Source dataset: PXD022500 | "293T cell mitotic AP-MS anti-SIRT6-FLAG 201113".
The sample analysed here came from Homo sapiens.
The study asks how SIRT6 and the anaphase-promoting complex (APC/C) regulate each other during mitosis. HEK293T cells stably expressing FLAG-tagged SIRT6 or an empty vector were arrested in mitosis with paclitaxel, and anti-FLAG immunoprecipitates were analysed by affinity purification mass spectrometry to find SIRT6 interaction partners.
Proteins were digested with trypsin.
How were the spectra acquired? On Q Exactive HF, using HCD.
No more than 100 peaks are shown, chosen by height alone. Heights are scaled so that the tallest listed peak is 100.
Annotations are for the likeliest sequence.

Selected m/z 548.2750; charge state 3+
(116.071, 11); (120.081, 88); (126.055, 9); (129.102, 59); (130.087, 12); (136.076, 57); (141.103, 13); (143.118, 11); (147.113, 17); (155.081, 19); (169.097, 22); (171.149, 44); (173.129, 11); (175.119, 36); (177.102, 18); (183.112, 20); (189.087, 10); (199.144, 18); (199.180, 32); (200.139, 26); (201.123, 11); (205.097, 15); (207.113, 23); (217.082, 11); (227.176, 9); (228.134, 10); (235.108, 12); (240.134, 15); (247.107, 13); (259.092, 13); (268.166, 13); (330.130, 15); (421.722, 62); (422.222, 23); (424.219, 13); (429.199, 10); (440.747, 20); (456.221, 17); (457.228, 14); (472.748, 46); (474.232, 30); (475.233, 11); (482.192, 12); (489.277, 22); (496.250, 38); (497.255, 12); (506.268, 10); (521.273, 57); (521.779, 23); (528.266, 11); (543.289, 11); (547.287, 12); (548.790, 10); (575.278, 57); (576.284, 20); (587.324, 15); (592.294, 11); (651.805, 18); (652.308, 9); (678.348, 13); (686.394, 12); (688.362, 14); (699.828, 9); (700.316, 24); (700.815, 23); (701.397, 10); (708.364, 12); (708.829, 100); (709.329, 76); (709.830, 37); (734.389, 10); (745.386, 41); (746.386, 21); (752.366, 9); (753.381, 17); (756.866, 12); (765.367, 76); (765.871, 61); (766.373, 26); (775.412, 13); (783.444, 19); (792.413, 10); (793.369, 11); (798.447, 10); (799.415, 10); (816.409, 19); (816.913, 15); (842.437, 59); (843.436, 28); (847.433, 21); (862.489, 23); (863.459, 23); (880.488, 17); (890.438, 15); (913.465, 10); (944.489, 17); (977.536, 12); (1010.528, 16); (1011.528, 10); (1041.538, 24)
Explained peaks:
mz,ion
175.119,y1
496.250,y4
753.381,y6
651.805,y10²⁺
708.829,y11²⁺
765.367,y12²⁺
227.176,b2
775.412,b6
890.438,b7
699.828,y11-H2O²⁺
700.316,y11-NH3²⁺
756.866,y12-NH3²⁺
199.180,a2
120.081,imm(F)
136.076,imm(Y)
497.255,y4 iso1
652.308,y10²⁺ iso1
700.815,y11-NH3²⁺ iso1
709.329,y11²⁺ iso1
709.830,y11²⁺ iso2
765.871,y12²⁺ iso1
766.373,y12²⁺ iso2
Peptide call: IINYRDDEKSFSR
Certainty: 90%
Elemental formula: C71H111N21O24
Theoretical neutral mass: 1641.8111 Da
Matched intensity: 35%
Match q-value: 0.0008
Protein's organism: Homo sapiens